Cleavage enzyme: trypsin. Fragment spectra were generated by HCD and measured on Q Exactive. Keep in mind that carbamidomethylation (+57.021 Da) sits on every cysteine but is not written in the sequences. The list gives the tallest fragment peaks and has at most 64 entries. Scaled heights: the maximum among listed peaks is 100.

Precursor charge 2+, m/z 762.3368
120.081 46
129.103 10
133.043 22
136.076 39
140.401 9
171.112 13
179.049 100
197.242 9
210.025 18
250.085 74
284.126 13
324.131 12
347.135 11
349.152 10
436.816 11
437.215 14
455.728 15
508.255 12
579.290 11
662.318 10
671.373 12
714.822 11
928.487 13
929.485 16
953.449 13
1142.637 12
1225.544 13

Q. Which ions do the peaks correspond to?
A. immonium F (120.081), immonium C(cam) (133.043), internal-VA (171.112), y1 (179.049), y2 (250.085), b3 (324.131), y3 (349.152), b4 (437.215), b9-H2O^2 (455.728), b5 (508.255), b6 (579.290)

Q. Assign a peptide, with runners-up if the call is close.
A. DHAIAATTFSCVAC
ID confidence: 0.99